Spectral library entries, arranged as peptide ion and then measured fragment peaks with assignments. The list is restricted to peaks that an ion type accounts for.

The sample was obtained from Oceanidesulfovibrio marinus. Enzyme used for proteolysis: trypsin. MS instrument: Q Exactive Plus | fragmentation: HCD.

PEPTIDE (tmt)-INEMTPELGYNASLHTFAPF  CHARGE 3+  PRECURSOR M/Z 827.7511
104.053 2 immonium M
110.072 16 immonium H
120.081 5 immonium F
136.076 16 immonium Y
141.102 3 internal-AP-CO
166.086 2 y1
169.097 5 internal-AP
199.107 6 internal-TP
227.102 17 internal-PE
230.170 9 cleaved tag
239.114 4 internal-HT
263.139 100 y2
334.175 8 y3
340.186 5 internal-PEL
343.254 5 b1
386.181 2 internal-HTF
397.208 2 internal-PELG
457.219 5 internal-HTFA
457.298 3 b2
586.339 10 b3
717.380 11 b4
790.429 3 a5
800.415 3 b5-H2O
818.428 28 b5
950.474 5 b15 2+
991.995 6 b16-H2O 2+
1001.003 5 b16 2+
1044.523 11 b7
1065.532 5 b17-H2O 2+
1074.538 3 b17 2+
1101.547 2 b18-NH3 2+
1110.054 6 b18 2+
1157.610 5 b8
1214.634 4 b9
1762.888 2 b14
Confidence: 99%

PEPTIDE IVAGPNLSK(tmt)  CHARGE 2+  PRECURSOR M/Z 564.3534
155.081 5 internal-GP
185.165 50 a2
212.103 22 internal-PN
213.160 36 b2
230.170 36 cleaved tag
269.124 10 internal-GPN
284.197 6 b3
325.186 7 internal-PNL
376.275 73 y1
382.207 6 internal-GPNL
385.733 9 y5-NH3 2+
394.247 36 y5 2+
414.244 6 y6-NH3 2+
422.757 9 y6 2+
449.763 5 y7-NH3 2+
458.276 5 y7 2+
463.307 100 y2
576.391 30 y3
690.435 13 y4
787.488 21 y5
844.508 16 y6
915.546 20 y7
Confidence: 99%

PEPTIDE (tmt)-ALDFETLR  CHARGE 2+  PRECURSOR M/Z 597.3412
112.087 8 immonium R-NH3
120.081 9 immonium F
158.092 22 y1-NH3
175.119 100 y1
230.170 49 cleaved tag
271.176 7 y2-NH3
273.212 10 a1
301.207 16 b1
414.290 8 b2
529.317 20 b3
665.361 20 y5
780.387 7 y6
906.475 10 b6
1019.552 9 b7
Confidence: 95%

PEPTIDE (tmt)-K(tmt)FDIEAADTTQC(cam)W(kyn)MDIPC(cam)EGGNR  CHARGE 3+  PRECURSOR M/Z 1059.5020
230.170 83 cleaved tag
403.204 18 y4
425.264 29 b3 2+
546.327 14 b5 2+
581.846 11 b6 2+
617.364 9 b7 2+
674.878 38 b8 2+
716.397 7 b9-H2O 2+
725.402 13 b9 2+
766.919 11 b10-H2O 2+
775.926 7 b10 2+
789.329 100 y7
839.954 10 b11 2+
849.525 8 b3
902.412 20 y8
1015.007 13 b13 2+
1017.439 14 y9
1138.040 24 b15 2+
1148.479 9 y10
1194.582 7 b16 2+
Confidence: 90%

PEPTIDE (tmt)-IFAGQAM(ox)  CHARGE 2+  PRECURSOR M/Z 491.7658
101.071 8 immonium Q
120.081 30 immonium F
166.053 100 y1
173.092 31 y2-CH4SO
230.170 62 cleaved tag
237.090 43 y2
315.259 10 a1
343.253 27 b1
561.359 26 b3
618.382 24 b4
718.443 14 a5
746.439 40 b5
817.475 9 b6
Confidence: 98%